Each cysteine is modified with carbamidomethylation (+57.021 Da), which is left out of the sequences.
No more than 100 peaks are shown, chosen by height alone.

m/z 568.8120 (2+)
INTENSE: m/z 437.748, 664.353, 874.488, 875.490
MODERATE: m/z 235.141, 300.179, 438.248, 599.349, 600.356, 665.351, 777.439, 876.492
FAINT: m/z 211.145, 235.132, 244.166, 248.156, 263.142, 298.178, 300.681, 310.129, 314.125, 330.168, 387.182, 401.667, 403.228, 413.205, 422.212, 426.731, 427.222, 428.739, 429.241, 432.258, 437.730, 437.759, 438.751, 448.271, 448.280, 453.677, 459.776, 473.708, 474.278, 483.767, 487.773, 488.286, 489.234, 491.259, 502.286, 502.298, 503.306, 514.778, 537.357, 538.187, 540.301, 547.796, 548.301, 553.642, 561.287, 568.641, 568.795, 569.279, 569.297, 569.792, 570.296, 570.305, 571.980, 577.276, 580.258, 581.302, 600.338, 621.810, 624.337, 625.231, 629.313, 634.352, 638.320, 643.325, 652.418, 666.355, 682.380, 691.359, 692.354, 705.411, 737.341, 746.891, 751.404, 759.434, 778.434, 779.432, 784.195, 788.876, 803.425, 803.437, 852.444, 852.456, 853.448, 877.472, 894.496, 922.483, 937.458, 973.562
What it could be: {"YVPISELSTK": "99%"}
Mods: none | Elemental formula: C52H85N11O17 | Calculated mass: 1135.6125 Da | Error: -2.7 ppm | Explained intensity: 63% | Protein match: Carboxypeptidase regulatory-like domain-containing protein (NEF87_005053, A0ABY6HZG1) | Location: 1272-1281 | Taxon: Candidatus Lokiarchaeum | Precursor neutral mass: 1135.609 Da
Fragment assignments: 211.145 int PI, 235.141 a2, 248.156 y2, 263.142 b2, 298.178 int PIS, 330.168 int ISE, 427.222 int PISE, 428.739 y8-H2O(2+), 429.241 y8-H2O(2+)+i, 437.748 y8(2+), 438.248 y8(2+)+i, 438.751 y8(2+)+2i, 448.280 y4, 540.301 int PISEL, 664.353 y6, 665.351 y6+i, 666.355 y6+2i, 759.434 y7-H2O, 777.439 y7, 874.488 y8, 875.490 y8+i, 876.492 y8+2i, 973.562 y9

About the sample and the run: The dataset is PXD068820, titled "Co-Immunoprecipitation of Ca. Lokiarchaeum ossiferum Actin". Derived from Candidatus Lokiarchaeum ossiferum. Conditions of this sample: material: formaldehyde-crosslinked cell lysate; treatment: IgG beads (control); extract: immunoprecipitation, on-bead digest. Enzymatic digestion was performed using trypsin. The measurements were made on timsTOF HT.